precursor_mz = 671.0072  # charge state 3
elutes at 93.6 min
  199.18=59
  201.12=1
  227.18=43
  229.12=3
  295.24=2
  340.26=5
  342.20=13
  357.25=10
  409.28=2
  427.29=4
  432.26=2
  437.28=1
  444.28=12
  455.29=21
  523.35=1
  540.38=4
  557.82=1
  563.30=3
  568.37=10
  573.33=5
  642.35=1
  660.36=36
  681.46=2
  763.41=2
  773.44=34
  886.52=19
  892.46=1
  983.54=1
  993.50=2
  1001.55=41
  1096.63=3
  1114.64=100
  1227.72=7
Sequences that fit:
* ESLAQTSSTITESLMGISR [0.90]
PTMs: none
Elemental formula: C82H143N23O33S
Precursor error: +2.9 ppm
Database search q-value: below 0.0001
Measured neutral mass: 2010.000 Da
Explained peaks:
432.26 y4
563.30 y5
763.41 y7
892.46 y8
993.50 y9
Likely co-fragmented peptide: IILDLISESPIK [z=2] - b2 227.18, b3 340.26, y3 357.25, y4 444.28, b4 455.29, b5 568.37, y5 573.33, y6 660.36, b6 681.46, y7 773.44, y8 886.52, y9 1001.55, y10 1114.64, y11 1227.72

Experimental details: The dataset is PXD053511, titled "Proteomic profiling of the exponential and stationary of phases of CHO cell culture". The sample under study is from Cricetulus griseus. Experimental condition: strain: CHO-K1GS (non-antibody producing); material: cell pellet; medium: CD FortiCHO with 4 mM L-glutamine; treatment: cycloheximide before harvest; dose: 100 µg/ml for 5 min; time: 96 h (exponential phase). Enzymatic digestion was performed using trypsin. Fragmentation by HCD; spectra measured on Orbitrap Eclipse.